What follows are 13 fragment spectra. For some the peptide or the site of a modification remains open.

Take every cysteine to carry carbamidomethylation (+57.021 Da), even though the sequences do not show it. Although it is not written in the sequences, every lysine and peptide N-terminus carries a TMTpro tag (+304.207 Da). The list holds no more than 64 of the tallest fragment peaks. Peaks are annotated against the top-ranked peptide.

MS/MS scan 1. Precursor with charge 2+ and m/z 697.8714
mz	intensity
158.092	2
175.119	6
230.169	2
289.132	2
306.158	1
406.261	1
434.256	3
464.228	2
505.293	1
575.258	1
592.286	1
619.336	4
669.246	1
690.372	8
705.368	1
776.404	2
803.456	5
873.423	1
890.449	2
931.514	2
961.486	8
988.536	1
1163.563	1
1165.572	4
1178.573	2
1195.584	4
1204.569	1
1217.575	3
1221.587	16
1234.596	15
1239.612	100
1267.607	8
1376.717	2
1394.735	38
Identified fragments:
1394.74  precursor
690.37  b4
961.49  y9
175.12  y1
803.46  b5
619.34  b3
434.26  b1
776.40  y7
890.45  y8
289.13  y2-NH3
464.23  y4
931.51  b6
158.09  y1-NH3
988.54  b7
873.42  y8-NH3
592.29  y5
505.29  b2
575.26  y5-NH3
306.16  y2
705.37  y6
406.26  a1
Best candidate: EANALQGTMR (confidence 0.99)
Share of listed intensity explained: 37%
Precursor neutral mass: 1393.728 Da

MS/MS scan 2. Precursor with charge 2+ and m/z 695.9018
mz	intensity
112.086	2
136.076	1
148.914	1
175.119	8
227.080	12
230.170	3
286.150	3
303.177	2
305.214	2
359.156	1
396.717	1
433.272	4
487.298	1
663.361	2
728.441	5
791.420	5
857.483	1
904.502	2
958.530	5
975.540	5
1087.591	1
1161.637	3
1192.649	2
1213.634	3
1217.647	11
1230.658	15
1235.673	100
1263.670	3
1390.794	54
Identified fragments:
1390.79  precursor
175.12  y1
728.44  y6
958.53  y8
791.42  b4
975.54  b6
433.27  b1
286.15  y2-NH3
904.50  b5
303.18  y2
663.36  b3
305.21  cleaved tag
112.09  imm(R-NH3)
487.30  y4
857.48  y7
Best candidate: QTEQLAIQR (confidence 0.99)
Share of listed intensity explained: 39%
Precursor neutral mass: 1389.789 Da

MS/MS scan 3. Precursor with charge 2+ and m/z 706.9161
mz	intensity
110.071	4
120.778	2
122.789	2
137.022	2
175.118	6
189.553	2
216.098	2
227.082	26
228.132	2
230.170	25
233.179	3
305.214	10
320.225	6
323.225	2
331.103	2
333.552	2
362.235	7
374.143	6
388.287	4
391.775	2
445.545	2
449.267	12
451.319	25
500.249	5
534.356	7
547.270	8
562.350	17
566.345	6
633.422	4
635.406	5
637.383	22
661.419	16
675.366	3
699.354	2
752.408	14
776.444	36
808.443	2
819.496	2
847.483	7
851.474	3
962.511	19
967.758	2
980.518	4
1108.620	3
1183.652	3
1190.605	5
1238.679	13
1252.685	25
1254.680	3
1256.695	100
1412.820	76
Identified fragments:
1412.82  precursor
776.44  b5
451.32  y1
637.38  y3
962.51  b7
562.35  b3
661.42  b4
752.41  y4
449.27  b2
305.21  cleaved tag
534.36  a3
847.48  b6
362.24  b1
566.35  y2
633.42  a4
851.47  y5
Best candidate: GSLVDADK (confidence 0.99)
Share of listed intensity explained: 49%
Precursor neutral mass: 1411.818 Da

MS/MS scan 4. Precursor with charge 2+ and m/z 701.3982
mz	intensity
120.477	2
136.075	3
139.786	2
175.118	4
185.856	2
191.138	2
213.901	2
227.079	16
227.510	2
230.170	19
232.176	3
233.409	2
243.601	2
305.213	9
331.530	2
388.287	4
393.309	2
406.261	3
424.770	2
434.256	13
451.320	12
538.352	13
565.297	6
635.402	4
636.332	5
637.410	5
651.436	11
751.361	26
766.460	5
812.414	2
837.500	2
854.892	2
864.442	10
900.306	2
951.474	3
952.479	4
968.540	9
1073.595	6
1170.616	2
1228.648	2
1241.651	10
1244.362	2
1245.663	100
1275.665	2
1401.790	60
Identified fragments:
1401.79  precursor
751.36  b4
434.26  b1
538.35  y2
451.32  y1
651.44  y3
864.44  b5
968.54  y6
305.21  cleaved tag
565.30  b2
766.46  y4
636.33  b3
406.26  a1
951.47  b6
837.50  y5
Best candidate: EMADLSK (confidence 0.99)
Share of listed intensity explained: 48%
Precursor neutral mass: 1400.782 Da

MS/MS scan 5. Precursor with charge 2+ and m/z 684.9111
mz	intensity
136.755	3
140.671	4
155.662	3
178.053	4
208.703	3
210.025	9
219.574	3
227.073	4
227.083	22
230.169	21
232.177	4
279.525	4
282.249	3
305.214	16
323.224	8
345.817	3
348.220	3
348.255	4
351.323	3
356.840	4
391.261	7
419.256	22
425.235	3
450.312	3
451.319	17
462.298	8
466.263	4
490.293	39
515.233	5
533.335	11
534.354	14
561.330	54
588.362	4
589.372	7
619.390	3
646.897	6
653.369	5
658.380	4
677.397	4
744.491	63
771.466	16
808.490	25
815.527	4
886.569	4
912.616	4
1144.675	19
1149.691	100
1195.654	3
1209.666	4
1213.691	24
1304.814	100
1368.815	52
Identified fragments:
744.49  y4-CH4SO
561.33  b3
1368.82  precursor
490.29  b2
808.49  y4
419.26  b1
451.32  y1
771.47  b5
305.21  cleaved tag
534.35  y2-CH4SO
533.34  a3
462.30  a2
391.26  a1
658.38  b4
815.53  y5-CH4SO
886.57  y6-CH4SO
Best candidate: NAAPLM(+15.99)K (confidence 0.99)
Share of listed intensity explained: 47%
Precursor neutral mass: 1367.808 Da

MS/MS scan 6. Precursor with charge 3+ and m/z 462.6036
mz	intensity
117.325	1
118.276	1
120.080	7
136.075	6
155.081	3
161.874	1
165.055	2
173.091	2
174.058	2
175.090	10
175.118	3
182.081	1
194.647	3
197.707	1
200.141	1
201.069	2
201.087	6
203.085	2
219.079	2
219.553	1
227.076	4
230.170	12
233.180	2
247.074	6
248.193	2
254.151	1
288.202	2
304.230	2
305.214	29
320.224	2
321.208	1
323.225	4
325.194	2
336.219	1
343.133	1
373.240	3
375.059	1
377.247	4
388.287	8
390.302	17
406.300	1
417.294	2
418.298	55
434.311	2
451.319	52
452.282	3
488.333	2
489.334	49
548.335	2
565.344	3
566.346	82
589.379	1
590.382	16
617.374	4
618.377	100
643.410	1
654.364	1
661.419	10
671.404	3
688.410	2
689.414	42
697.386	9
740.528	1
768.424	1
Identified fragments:
618.38  b3
566.35  y2
418.30  b1
451.32  y1
489.33  b2
689.41  b4
305.21  cleaved tag
390.30  a1
590.38  a3
175.09  internal AM-CO
661.42  a4
697.39  y3
201.09  internal AE
247.07  internal MD
671.40  b4-H2O
203.09  internal AM
548.34  y2-H2O
173.09  internal AE-CO
219.08  internal MD-CO
768.42  y4
Best candidate: IAEAMDK (confidence 0.99)
Share of listed intensity explained: 81%
Precursor neutral mass: 1384.789 Da

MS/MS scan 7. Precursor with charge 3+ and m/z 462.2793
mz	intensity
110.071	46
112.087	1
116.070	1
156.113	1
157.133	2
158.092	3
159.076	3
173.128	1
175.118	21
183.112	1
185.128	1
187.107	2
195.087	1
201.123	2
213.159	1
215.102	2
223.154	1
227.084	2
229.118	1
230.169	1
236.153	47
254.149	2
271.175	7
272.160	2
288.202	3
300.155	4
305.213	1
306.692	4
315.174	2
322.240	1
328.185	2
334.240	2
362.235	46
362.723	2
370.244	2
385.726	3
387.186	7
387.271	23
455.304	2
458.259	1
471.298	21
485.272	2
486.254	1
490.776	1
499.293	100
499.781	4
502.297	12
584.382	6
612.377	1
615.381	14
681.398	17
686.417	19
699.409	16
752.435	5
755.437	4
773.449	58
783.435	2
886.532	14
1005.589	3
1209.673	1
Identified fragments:
499.29  b2
773.45  y7
110.07  imm(H)
362.24  b1
387.27  y3
175.12  y1
471.30  a2
686.42  y6
681.40  b4-H2O
699.41  b4
615.38  y5
886.53  y8
502.30  y4
387.19  internal SALD
271.18  y2-NH3
584.38  a3
752.44  b5-H2O
306.69  b3(2+)
300.16  internal ALD
755.44  y7-H2O
499.78  b7(2+)
385.73  b5(2+)
288.20  y2
1005.59  y9-H2O
159.08  internal SA
158.09  y1-NH3
201.12  internal LS
328.19  internal LDV
157.13  internal AL-CO
485.27  y4-NH3
334.24  a1
215.10  internal DV
254.15  internal LSA-H2O
272.16  internal LSA
370.24  y3-NH3
187.11  internal DV-CO
229.12  internal LD
112.09  imm(R-NH3)
183.11  internal LS-H2O
305.21  cleaved tag
173.13  internal LS-CO
213.16  internal VL
612.38  b3
490.78  b7-H2O(2+)
185.13  internal AL
Best candidate: GHLSALDVLR (confidence 0.99)
Share of listed intensity explained: 88%
Precursor neutral mass: 1383.816 Da

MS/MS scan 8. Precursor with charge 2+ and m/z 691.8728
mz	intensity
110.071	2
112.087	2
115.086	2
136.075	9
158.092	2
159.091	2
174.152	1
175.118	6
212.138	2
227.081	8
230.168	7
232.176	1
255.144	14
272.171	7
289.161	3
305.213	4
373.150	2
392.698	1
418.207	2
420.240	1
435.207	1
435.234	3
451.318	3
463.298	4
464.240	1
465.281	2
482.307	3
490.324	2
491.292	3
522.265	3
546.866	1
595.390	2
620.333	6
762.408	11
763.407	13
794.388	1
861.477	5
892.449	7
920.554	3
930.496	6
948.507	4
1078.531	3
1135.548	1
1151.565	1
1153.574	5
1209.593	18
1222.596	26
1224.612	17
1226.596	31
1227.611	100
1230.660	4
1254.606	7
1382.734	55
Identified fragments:
1382.73  precursor
255.14  y2-NH3
763.41  y7
762.41  b4
136.08  imm(Y)
892.45  y8
272.17  y2
175.12  y1
620.33  b2
930.50  b6-H2O
861.48  b5
305.21  cleaved tag
948.51  b6
463.30  a1
522.27  y4
435.23  y3
491.29  b1
112.09  imm(R-NH3)
418.21  y3-NH3
159.09  imm(W)
158.09  y1-NH3
Best candidate: WEAAVSYPR (confidence 0.99)
Share of listed intensity explained: 39%
Precursor neutral mass: 1381.731 Da

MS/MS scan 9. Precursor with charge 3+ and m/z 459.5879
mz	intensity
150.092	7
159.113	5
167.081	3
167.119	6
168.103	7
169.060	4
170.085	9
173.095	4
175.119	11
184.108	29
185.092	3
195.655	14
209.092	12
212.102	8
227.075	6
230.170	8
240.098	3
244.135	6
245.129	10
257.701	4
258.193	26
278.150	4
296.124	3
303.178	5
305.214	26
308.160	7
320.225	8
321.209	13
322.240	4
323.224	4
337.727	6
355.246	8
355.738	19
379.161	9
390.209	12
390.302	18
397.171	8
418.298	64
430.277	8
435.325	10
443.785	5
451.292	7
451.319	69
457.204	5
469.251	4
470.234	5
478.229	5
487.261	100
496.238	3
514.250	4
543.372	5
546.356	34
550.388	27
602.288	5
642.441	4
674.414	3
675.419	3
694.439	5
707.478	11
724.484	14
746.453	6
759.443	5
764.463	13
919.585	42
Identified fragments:
487.26  y4
418.30  b1
546.36  b2
305.21  cleaved tag
390.30  a1
390.21  y3
175.12  y1
244.14  y4(2+)
303.18  y2
470.23  y4-NH3
602.29  y5
469.25  y4-H2O
674.41  b3
Best candidate: IQQTDPSQR (confidence 0.98)
Share of listed intensity explained: 36%
Precursor neutral mass: 1375.742 Da

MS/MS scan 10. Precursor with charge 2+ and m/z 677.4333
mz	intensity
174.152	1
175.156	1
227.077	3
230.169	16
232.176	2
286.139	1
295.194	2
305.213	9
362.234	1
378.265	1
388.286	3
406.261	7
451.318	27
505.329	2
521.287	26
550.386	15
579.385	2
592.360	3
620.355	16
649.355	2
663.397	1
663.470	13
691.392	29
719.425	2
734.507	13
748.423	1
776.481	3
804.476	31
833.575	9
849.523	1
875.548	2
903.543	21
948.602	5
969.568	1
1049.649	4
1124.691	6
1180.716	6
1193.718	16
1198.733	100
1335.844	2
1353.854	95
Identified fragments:
1353.85  precursor
804.48  b5
691.39  b4
451.32  y1
521.29  b2
903.54  b6
620.36  b3
550.39  y2
663.47  y3
734.51  y4
305.21  cleaved tag
833.58  y5
406.26  b1
948.60  y6
592.36  a3
776.48  a5
875.55  a6
378.27  a1
286.14  internal DVA
663.40  a4
Best candidate: TDVALVK (confidence 0.95)
Share of listed intensity explained: 65%
Precursor neutral mass: 1352.852 Da

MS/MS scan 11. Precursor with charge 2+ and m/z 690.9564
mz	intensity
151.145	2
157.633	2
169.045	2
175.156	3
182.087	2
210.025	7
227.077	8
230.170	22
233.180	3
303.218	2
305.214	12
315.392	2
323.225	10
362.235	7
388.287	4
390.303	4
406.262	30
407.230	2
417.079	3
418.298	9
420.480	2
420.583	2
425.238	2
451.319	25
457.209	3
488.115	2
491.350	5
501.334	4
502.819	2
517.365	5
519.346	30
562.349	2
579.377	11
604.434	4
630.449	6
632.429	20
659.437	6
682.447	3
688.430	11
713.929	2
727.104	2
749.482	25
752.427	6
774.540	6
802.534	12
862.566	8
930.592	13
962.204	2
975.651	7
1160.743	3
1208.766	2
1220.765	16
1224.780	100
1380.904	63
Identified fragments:
1380.90  precursor
519.35  b2
406.26  b1
749.48  y4
451.32  y1
632.43  b3
930.59  b6
802.53  b5
305.21  cleaved tag
579.38  y2
862.57  y5
975.65  y6
774.54  a5
491.35  a2
604.43  a3
501.33  b2-H2O
682.45  precursor-NH3(2+)
562.35  y2-NH3
Best candidate: TLIGLQK (confidence 0.70)
Precursor neutral mass: 1379.898 Da

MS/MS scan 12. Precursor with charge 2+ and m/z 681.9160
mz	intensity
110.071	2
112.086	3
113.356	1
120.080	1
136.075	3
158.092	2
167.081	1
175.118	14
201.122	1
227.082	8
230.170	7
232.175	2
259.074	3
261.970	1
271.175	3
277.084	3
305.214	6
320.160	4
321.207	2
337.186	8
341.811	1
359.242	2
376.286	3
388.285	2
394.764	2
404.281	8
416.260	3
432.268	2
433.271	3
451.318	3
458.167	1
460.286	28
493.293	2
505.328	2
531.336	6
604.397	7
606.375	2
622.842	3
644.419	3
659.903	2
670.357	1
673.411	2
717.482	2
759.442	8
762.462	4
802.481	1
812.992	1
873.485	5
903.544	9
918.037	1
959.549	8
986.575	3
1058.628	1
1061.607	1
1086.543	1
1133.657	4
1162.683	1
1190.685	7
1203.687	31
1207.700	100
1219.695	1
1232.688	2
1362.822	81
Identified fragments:
1362.82  precursor
460.29  y4
175.12  y1
903.54  b6
404.28  b1
959.55  y9
604.40  b3
305.21  cleaved tag
271.18  y2-NH3
376.29  a1
112.09  imm(R-NH3)
986.58  b7-H2O
717.48  b4
359.24  y3
505.33  b2
158.09  y1-NH3
Best candidate: VTVLADTAIR (confidence 0.95)
Share of listed intensity explained: 41%
Precursor neutral mass: 1361.817 Da

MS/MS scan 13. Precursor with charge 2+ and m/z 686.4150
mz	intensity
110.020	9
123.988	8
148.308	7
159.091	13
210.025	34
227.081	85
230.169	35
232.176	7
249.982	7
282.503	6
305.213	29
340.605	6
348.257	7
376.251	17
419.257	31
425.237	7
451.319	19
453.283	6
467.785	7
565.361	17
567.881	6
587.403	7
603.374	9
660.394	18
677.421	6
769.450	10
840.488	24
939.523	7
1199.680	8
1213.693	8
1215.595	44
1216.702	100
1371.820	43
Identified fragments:
1371.82  precursor
419.26  b1
305.21  cleaved tag
840.49  y5
451.32  y1
660.39  b4
565.36  y2
769.45  y4
603.37  b3
Best candidate: NLAGFNK (confidence 0.90)
Share of listed intensity explained: 31%
Precursor neutral mass: 1370.815 Da

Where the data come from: The peptides result from digestion with trypsin. Source instrument: Orbitrap Exploris 480. Multiply charged fragments may be listed at their singly charged m/z, since the data were charge-deconvoluted.